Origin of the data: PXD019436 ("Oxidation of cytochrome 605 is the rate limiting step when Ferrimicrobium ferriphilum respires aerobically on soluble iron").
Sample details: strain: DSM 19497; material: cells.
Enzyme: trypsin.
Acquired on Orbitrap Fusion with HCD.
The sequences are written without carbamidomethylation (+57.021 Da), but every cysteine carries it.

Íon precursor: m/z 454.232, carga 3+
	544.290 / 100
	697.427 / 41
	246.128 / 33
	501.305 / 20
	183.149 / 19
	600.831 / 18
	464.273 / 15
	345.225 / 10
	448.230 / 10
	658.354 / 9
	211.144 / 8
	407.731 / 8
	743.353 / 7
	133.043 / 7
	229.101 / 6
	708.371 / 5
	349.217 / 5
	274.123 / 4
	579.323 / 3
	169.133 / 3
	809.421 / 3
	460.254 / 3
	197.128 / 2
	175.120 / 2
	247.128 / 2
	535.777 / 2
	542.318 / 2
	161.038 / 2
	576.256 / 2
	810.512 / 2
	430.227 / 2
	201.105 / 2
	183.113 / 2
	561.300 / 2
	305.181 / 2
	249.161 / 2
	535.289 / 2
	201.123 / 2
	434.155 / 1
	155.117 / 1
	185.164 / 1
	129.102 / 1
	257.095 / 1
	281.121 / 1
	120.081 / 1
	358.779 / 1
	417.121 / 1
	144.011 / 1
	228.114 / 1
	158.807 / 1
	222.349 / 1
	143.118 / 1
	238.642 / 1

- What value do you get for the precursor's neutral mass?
  1359.674 Da, i.e. (m/z − 1.00728) × 3.

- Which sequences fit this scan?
  CICLRPTDGLR
Estimated confidence: 99%

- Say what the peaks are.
  y1: 175.120
y3: 345.225
y4: 460.254
y5: 561.300
y6: 658.354
y7^2: 407.731
y8^2: 464.273
y9^2: 544.290
y10^2: 600.831
b2: 274.123
b3: 434.155
y9-H2O^2: 535.289
y9-NH3^2: 535.777
a1: 133.043
a2: 246.128
parent-H2O^3: 448.230
int. CLR: 430.227

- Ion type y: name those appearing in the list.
  y1, y3, y4, y5, y6, y7, y8, y9 and y10.

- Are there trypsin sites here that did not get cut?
  No missed cleavages.